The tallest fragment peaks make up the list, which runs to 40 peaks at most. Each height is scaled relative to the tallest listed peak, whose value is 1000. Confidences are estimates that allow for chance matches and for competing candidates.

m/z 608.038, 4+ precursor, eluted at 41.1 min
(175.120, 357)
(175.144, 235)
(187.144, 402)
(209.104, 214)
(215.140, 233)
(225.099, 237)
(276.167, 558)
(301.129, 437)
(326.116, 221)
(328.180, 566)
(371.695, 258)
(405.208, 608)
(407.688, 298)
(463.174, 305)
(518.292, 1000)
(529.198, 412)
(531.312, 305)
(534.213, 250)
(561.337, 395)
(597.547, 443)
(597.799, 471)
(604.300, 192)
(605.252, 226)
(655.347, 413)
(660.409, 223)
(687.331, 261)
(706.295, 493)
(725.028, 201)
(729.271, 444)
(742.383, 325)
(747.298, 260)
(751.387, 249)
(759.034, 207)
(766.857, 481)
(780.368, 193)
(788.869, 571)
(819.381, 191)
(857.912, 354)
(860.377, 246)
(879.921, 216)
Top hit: YHAC(+57.02)GGTLLNSHWLLTAAHC(+57.02)F (highly likely)
PTMs: carbamidomethylation on C4 and carbamidomethylation on C20
Molecular formula: C109H157N31O29S2
Calculated mass: 2428.1205 Da
From protein: Acrosin (ACR, M3XRX2)
Neutral mass: 2428.123 Da
Termini: one end was not made by the enzyme
Residues the ladder does not order: Y1-H2, A3-T7, L9-L14, C20-F21
Explained peaks:
* 301.129 = b2
* 326.116 = y2
* 463.174 = y3
* 534.213 = y4
* 605.252 = y5
* 706.295 = y6
* 729.271 = b7-H2O
* 747.298 = b7
* 819.381 = y7
* 860.377 = b8

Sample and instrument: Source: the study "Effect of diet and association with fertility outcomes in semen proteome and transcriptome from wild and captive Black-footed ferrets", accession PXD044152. Species: Mustela nigripes. Semen pellets lysed in RIPA buffer with protease/phosphatase inhibitors; S-Trap tryptic digestion; C18 nanoLC (60 min) on Orbitrap Exploris 480, data-dependent top-30 HCD acquisition; label-free quantification with MSFragger/IonQuant. The sample: material: semen (pooled by diet group); method: C18 nanoLC 60 min, Orbitrap Exploris 480, data-dependent acquisition. Proteins were proteolysed with trypsin.